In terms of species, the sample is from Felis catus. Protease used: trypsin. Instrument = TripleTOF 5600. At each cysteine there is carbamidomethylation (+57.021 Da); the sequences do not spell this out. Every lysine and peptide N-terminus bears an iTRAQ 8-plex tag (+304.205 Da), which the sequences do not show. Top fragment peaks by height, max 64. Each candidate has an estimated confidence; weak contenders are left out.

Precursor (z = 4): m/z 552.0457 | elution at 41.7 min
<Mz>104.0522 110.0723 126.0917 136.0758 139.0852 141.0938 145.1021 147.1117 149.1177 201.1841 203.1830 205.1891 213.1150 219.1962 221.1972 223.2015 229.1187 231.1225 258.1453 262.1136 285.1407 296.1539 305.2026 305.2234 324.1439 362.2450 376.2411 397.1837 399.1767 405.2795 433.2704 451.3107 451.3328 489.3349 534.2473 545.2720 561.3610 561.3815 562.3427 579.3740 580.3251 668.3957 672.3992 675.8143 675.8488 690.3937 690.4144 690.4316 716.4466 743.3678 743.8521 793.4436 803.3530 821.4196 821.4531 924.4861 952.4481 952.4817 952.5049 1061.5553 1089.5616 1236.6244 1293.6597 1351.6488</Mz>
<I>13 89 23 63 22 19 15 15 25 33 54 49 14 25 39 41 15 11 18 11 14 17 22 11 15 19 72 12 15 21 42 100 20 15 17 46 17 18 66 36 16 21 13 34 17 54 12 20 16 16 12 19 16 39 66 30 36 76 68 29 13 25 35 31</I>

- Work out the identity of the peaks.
  M immonium = 104.0522, H immonium = 110.0723, Y immonium = 136.0758, int HFGG = 399.1767, y1 = 451.3107, b2 = 489.3349, b7++ = 545.2720, y2-NH3 = 562.3427, y2 = 579.3740, b4-H2O = 672.3992, b4 = 690.4144, b5 = 821.4531, b6 = 952.4817, a7 = 1061.5553, b7 = 1089.5616, b8 = 1236.6244, b9 = 1293.6597

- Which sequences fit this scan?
  1) ALSNMMHFGGYIQK: 0.99

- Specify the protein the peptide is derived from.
  Troponin T, cardiac muscle (TNNT2, A0ABI7W800), residues 242 to 255 (other genes whose proteins hold it: 2).

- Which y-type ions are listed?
  y1 and y2.

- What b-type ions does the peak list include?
  b2, b4, b5, b6, b7, b8 and b9.